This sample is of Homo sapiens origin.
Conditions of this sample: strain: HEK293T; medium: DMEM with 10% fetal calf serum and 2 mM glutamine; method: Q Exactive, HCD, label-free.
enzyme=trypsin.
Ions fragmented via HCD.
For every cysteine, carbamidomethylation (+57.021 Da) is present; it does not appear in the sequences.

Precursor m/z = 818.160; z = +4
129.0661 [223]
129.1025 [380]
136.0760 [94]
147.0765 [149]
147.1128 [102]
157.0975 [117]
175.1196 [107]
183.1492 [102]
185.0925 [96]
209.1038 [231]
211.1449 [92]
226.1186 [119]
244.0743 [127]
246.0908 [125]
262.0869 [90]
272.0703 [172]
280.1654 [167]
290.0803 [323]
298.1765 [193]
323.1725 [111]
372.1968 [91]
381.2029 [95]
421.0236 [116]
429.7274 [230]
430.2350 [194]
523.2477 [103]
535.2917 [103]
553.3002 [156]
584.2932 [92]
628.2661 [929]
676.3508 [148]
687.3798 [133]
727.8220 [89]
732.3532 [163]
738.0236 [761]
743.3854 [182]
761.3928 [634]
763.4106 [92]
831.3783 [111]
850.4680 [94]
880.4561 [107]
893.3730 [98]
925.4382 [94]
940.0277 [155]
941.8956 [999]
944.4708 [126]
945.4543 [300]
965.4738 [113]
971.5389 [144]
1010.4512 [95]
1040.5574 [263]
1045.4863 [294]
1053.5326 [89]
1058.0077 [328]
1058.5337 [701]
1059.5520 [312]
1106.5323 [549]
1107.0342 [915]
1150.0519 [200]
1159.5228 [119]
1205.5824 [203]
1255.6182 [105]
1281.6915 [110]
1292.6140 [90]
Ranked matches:
#1 AHPPVTSAPLSPPQPNDLYKNPTSSSEFYK 90%
PTMs: none | Theoretical neutral mass: 3268.6041 Da | Backbone bonds with an ion: 10 of 29 | From protein: Angiomotin (AMOT, Q4VCS5) | Protein's organism: Homo sapiens
Fragment assignments:
ion	m/z
y1-H2O	129.1025
immonium Y	136.0760
y2-NH3++	147.0765
y1	147.1128
b2	209.1038
PVT-H2O internal	280.1654
PVT internal	298.1765
PPQ internal	323.1725
b8-H2O++	372.1968
b8++	381.2029
b9++	429.7274
y9++	523.2477
PPVTSA internal	553.3002
y19+++	738.0236
b8-H2O	743.3854
b8	761.3928
y14-NH3++	831.3783
y16++	945.4543
b10	971.5389
b11-H2O	1040.5574
y9	1045.4863
y18++	1058.0077
y19++	1106.5323
y19++ M+1	1107.0342
y20++	1150.0519
y10	1159.5228